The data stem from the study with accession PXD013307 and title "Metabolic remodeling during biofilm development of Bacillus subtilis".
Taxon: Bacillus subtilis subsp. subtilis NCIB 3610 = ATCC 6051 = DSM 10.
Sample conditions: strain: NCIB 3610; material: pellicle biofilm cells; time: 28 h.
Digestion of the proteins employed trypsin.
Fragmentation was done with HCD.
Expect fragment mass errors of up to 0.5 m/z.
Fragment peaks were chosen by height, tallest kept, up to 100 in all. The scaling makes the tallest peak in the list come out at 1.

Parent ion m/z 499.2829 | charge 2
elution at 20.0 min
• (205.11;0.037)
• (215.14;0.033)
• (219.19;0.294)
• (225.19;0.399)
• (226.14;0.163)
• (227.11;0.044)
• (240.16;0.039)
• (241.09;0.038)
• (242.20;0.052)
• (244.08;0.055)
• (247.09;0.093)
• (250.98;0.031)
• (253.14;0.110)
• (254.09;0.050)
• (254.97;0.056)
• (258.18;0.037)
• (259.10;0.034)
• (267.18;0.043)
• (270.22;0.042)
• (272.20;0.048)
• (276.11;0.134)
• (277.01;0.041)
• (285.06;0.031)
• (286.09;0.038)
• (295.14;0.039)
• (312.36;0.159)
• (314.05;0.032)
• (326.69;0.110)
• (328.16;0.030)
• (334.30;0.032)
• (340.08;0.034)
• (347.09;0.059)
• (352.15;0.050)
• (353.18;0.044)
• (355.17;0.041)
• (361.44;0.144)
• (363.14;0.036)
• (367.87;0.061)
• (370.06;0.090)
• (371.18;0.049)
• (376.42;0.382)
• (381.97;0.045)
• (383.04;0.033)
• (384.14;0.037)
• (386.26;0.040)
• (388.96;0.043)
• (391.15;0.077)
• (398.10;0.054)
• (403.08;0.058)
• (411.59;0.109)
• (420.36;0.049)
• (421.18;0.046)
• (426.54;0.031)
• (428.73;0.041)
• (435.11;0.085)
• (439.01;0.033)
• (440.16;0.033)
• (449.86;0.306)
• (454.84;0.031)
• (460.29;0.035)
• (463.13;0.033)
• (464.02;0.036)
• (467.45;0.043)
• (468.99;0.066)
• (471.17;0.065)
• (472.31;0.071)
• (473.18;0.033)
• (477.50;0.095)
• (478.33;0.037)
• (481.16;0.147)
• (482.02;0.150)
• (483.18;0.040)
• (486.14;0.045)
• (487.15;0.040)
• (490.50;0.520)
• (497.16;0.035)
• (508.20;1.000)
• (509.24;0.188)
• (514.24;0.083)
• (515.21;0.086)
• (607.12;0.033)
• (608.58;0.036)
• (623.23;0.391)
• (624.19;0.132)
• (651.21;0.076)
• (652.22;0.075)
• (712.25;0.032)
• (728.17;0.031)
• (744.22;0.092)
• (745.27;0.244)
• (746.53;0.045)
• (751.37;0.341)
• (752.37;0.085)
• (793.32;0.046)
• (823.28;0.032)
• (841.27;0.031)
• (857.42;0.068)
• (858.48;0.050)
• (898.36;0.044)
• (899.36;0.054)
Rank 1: VFKDPVHR
Certainty: high, 99%
Close rivals: -
Chemical formula: C46H72N14O11
Calculated monoisotopic mass: 996.5505 Da
Precursor error: +0.7 ppm
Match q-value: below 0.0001
Taxon: Bacillus subtilis
Order taken from the database: P5-R8
What each peak is: [(508.20, "y4"), (490.50, "precursor-18^2"), (623.23, "y5"), (376.42, "y6^2"), (751.37, "y6"), (449.86, "y7^2"), (219.19, "a2"), (509.24, "y4 13C"), (312.36, "y5^2 or y2"), (624.19, "y5 13C"), (247.09, "b2"), (752.37, "y6 13C"), (472.31, "b4-18"), (898.36, "y7")]